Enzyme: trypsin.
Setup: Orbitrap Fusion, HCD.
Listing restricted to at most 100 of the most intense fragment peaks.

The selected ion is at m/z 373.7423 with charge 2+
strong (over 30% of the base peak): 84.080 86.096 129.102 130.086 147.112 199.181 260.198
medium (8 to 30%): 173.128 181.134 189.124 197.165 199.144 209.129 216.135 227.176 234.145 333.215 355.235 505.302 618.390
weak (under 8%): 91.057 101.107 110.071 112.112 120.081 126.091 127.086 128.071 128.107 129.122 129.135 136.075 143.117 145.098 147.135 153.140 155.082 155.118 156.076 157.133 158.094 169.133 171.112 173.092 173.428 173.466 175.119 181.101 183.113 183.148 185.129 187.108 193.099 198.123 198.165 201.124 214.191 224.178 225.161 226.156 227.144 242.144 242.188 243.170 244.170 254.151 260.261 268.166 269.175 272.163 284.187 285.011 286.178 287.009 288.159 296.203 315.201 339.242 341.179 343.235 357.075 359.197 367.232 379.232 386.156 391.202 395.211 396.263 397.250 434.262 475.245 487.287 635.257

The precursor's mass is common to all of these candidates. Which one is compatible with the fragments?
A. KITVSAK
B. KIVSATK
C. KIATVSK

KIATVSK, listed as C. b and y ions that find a matching peak: 5 for A, 4 for B and 7 for C.

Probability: 99%
Peaks accounted for:
- y1, 147.112
- y2, 234.145
- y3, 333.215
- y4, 434.262
- y5, 505.302
- y6, 618.390
- b2, 242.188
- y1-H2O, 129.102
- y1-NH3, 130.086
- y2-H2O, 216.135
- y3-H2O, 315.201
- y5-H2O, 487.287
- b2-H2O, 224.178
- b2-NH3, 225.161
- b3-NH3, 296.203
- b4-H2O, 396.263
- b4-NH3, 397.250
- a1, 101.107
- a2, 214.191
- internal ATV-H2O, 254.151
- internal IAT-H2O, 268.166
- internal ATV, 272.163
- internal IAT, 286.178
- internal TVS, 288.159
- internal ATVS, 359.197
- imm(K-NH3), 84.080
- imm(L/I), 86.096